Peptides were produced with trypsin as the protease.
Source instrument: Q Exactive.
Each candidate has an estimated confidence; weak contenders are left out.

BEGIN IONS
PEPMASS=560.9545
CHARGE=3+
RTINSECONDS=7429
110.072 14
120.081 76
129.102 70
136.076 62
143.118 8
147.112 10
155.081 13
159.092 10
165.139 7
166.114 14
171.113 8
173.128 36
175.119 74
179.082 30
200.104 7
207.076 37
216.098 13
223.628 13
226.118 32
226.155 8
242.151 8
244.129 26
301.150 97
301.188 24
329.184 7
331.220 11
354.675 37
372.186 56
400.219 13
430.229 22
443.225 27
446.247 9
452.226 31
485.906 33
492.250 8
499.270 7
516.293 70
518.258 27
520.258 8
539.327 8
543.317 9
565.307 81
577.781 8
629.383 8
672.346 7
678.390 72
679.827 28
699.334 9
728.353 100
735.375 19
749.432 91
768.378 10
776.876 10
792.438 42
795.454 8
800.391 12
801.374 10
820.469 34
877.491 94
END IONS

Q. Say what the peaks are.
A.
m/z 175.119: y1 +R
m/z 331.220: y2 +R
m/z 166.114: y2++
m/z 446.247: y3 +D
m/z 223.628: y3++
m/z 354.675: y5++ +FD
m/z 577.781: y9++
m/z 679.827: y11++ +GF
m/z 728.353: y12++ +P
m/z 485.906: y12+++
m/z 776.876: y13++ +P
m/z 518.258: y13+++
m/z 226.155: b2 +KP
m/z 520.258: int PGFAF
m/z 120.081: imm F

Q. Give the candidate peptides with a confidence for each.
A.
* KPPGFAFIDFDDRR - high, 99%